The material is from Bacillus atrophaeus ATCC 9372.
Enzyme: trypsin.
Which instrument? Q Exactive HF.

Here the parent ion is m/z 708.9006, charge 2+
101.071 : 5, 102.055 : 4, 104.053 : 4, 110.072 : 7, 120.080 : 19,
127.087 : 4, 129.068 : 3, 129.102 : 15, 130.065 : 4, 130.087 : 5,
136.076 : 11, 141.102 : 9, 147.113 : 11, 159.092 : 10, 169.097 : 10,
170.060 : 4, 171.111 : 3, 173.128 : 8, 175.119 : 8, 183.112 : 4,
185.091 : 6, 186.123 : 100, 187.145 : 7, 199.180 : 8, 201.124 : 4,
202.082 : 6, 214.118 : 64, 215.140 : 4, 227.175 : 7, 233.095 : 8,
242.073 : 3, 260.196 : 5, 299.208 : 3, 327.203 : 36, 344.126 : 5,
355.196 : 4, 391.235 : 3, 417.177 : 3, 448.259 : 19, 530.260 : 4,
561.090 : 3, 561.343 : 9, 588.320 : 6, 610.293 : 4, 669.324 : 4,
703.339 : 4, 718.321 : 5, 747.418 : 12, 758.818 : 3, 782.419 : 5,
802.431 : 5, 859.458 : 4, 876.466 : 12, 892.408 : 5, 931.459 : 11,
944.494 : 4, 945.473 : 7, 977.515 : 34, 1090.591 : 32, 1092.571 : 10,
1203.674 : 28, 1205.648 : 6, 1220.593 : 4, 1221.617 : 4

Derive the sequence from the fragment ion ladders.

The neutral mass of the precursor (m/z 708.9006, 2+) is 1415.787 Da.

y ladder, starting at 19.018 for water plus a proton, read from the C-terminus:
y1 147.113: +128.095 = K
y2 260.196: +113.083 = L/I
y3 391.235: +131.039 = M
y4 448.259: +57.024 = G
y5 561.343: +113.084 = L/I
y6 747.418: +186.075 = W
y7 876.466: +129.048 = E
y8 977.515: +101.049 = T
y9 1090.591: +113.076 = L/I
y10 1203.674: +113.083 = L/I
Gap from the last y ion to MH+: 213.12 = a gap, perhaps G + R, or N + V

Starting from a proton (1.007), the b series reads from the N-terminus:
b2 214.118: +213.111 = a gap, perhaps G + R, or N + V
b3 327.203: +113.085 = L/I

That gives [213.111 Da]LLTEWLGMLK; these steps do not settle the rest. Leu and Ile weigh the same, so both are written L.

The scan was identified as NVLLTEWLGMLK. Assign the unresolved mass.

NV accounts for the 213.111 gap (calc. 213.111).
The peptide's calculated mass is 1415.785 Da.

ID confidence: very high
Marked peaks: 147.113 = y1 | 260.196 = y2 | 391.235 = y3 | 448.259 = y4 | 561.343 = y5 | 747.418 = y6 | 876.466 = y7 | 977.515 = y8 | 1090.591 = y9 | 1203.674 = y10 | 214.118 = b2 | 327.203 = b3 | 129.102 = y1-H2O | 130.087 = y1-NH3 | 186.123 = a2 | 299.208 = a3 | 171.111 = int(LG) | 187.145 = int(LT-CO) | 199.180 = int(LL-CO) | 215.140 = int(LT) | 227.175 = int(LL) | 417.177 = int(TEW) | 530.260 = int(LTEW) | 102.055 = imm E | 104.053 = imm M | 159.092 = imm W